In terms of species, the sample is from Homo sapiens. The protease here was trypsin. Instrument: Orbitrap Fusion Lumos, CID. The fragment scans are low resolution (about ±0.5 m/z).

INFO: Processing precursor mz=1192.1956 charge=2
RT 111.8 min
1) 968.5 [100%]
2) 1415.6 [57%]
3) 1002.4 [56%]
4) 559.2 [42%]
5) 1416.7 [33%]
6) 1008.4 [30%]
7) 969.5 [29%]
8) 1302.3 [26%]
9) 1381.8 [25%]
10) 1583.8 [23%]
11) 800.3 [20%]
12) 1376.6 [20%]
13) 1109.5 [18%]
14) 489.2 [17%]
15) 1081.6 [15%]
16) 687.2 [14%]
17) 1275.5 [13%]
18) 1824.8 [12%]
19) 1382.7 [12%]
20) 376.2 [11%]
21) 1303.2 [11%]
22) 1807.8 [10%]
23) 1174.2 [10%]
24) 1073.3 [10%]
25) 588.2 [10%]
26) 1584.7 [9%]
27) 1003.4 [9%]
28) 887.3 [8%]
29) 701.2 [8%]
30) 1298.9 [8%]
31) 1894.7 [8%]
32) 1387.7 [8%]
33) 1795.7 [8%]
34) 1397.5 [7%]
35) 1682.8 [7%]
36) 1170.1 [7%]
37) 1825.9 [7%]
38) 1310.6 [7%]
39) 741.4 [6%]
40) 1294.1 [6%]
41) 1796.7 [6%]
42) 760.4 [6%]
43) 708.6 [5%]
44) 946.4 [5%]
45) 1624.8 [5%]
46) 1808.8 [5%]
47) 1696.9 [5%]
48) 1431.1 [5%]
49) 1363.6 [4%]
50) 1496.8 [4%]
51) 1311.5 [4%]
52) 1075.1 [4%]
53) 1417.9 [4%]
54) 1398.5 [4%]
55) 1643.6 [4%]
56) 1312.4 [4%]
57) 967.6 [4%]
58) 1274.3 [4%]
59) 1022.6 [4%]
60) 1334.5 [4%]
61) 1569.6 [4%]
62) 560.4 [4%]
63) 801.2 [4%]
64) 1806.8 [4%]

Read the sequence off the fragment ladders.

Neutral mass 2382.377 Da (precursor m/z 1192.1956, 2+).

Series: y; read from: C-terminus; start: water plus a proton (19.018):
y1 376.2: +357.2 = K(+229.16)
y2 489.2: +113.0 = L/I
y3 588.2: +99.0 = V
y4 701.2: +113.0 = L/I
y(n) 968.5: +267.3 = a gap (residues unknown)
y(n) 1081.6: +113.1 = L/I
y(n) 1310.6: +229.0 = a gap that may be D + N, or Q + T (this step gives no order)
y(n) 1381.8: +71.2 = A
y(n) 1496.8: +115.0 = D
y(n) 1583.8: +87.0 = S
y(n) 1696.9: +113.1 = L/I
y(n) 1824.8: +127.9 = Q
Whole peptide (MH+) minus the last y ion: 558.6 = a gap (residues unknown)

b series from the N-terminal end, starting value H+ (1.007):
b(n) 559.2: +558.2 = a gap (residues unknown)
b(n) 687.2: +128.0 = Q
b(n) 800.3: +113.1 = L/I
b(n) 887.3: +87.0 = S
b(n) 1002.4: +115.1 = D
b(n) 1073.3: +70.9 = A
b(n) 1415.6: +342.3 = a gap that may be R + W (this step gives no order)
b(n) 1569.6: +154.0 = a gap that may be G + P (this step gives no order)
b(n) 1682.8: +113.2 = L/I

What the steps support is <gap 558.2>QLSDA<gap 229.0>L<gap 154.0>LLVLK(tmt); they leave the rest open. L = Leu or Ile.

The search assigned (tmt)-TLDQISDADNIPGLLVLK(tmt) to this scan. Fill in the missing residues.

Gap 558.2 -> (tmt)-TLD (558.322)
Gap 229.0 -> DN (229.070)
Gap 154.0 -> PG (154.074)
Its calculated mass is 2382.378 Da, and the precursor gives 2382.377.

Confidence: 99%
Fragment ions: [(376.2, "y1"), (489.2, "y2"), (588.2, "y3"), (701.2, "y4"), (968.5, "y7"), (1081.6, "y8"), (1310.6, "y10"), (1381.8, "y11"), (1496.8, "y12"), (1583.8, "y13"), (1696.9, "y14"), (1824.8, "y15"), (559.2, "b3"), (687.2, "b4"), (800.3, "b5"), (887.3, "b6"), (1002.4, "b7"), (1073.3, "b8"), (1415.6, "b11"), (1569.6, "b13"), (1682.8, "b14"), (1363.6, "y11-H2O"), (1807.8, "y15-NH3"), (1397.5, "b11-H2O"), (560.4, "b3 13C"), (801.2, "b5 13C"), (969.5, "y7 13C"), (1003.4, "b7 13C"), (1311.5, "y10 13C"), (1382.7, "y11 13C"), (1416.7, "b11 13C"), (1584.7, "y13 13C"), (1808.8, "y15-NH3 13C"), (1825.9, "y15 13C")]